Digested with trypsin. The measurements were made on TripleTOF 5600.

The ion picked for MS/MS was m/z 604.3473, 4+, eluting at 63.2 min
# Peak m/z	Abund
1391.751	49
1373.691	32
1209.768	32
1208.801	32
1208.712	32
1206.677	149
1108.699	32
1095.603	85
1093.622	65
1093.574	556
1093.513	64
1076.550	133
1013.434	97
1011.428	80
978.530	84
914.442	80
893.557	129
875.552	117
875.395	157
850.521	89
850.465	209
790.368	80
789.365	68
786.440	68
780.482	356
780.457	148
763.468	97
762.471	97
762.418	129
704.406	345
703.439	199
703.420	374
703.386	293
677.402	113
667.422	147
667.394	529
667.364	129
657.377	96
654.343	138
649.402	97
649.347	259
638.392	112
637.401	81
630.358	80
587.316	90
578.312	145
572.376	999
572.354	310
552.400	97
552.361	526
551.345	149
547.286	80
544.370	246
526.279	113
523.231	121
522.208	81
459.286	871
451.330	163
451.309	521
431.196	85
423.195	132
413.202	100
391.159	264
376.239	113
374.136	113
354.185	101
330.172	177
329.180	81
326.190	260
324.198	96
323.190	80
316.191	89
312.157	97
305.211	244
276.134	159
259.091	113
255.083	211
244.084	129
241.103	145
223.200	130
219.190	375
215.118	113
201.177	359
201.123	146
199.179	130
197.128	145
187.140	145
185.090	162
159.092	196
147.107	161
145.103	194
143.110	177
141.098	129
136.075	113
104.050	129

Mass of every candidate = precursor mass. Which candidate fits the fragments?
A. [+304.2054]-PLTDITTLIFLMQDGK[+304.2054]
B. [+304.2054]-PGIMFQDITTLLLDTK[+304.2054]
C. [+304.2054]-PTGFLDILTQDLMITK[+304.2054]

Pick B, [+304.2054]-PGIMFQDITTLLLDTK[+304.2054]. The b and y ion matches total 0 for A, 10 for B and 1 for C.

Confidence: 0.99
Annotation:
572.376,b3
459.286,b2
1093.574,b7
667.394,y3
552.361,y2
703.420,b4
780.482,y4
391.159,int(FQD)
544.370,a3
305.211,whole tag
850.465,b5
1076.550,b7-NH3
104.050,Imm-M
893.557,y5
875.552,y5-H2O
762.471,y4-H2O
978.530,b6